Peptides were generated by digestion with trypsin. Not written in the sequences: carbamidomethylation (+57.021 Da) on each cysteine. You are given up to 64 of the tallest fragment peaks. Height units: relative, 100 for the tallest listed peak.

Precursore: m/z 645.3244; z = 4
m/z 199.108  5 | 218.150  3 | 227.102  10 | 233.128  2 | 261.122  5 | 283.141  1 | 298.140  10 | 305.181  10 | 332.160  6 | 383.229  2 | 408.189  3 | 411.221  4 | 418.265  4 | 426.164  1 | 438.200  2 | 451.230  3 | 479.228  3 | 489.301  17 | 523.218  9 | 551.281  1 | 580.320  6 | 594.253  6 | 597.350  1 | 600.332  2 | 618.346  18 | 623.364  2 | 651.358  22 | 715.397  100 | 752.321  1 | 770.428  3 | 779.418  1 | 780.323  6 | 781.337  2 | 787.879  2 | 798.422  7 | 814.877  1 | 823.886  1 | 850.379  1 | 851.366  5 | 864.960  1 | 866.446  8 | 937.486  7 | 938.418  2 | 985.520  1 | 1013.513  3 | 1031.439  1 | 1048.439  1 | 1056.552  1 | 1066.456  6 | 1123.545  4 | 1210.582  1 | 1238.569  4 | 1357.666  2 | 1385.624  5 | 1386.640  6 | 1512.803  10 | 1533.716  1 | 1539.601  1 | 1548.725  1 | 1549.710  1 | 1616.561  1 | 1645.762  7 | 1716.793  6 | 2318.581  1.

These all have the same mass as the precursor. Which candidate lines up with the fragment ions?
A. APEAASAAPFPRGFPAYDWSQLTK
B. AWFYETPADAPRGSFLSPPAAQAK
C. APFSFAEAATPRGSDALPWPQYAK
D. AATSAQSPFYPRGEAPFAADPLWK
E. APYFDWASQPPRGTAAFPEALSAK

E (APYFDWASQPPRGTAAFPEALSAK). For the b and y ions, the match counts are 2 for A, 2 for B, 1 for C, 1 for D and 18 for E.

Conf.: firm, 99%
Fragment matches: 199.108 -> int PE-CO, 218.150 -> y2, 227.102 -> int PE, 233.128 -> int PY-CO, 261.122 -> int PY, 298.140 -> int PEA, 305.181 -> y3, 332.160 -> b3, 408.189 -> int PYF, 411.221 -> int PEAL, 418.265 -> y4, 426.164 -> int YFD, 451.230 -> a4, 479.228 -> b4, 489.301 -> y5, 523.218 -> int PYFD, 580.320 -> int PPRGTA, 594.253 -> b5, 600.332 -> y18^3, 618.346 -> y6, 651.358 -> y13-NH3^2, 715.397 -> y7, 780.323 -> b6, 787.879 -> b14^2, 814.877 -> b15-NH3^2, 851.366 -> b7, 938.418 -> b8, 1048.439 -> b9-H2O, 1066.456 -> b9, 1512.803 -> y15, 1645.762 -> b15, 1716.793 -> b16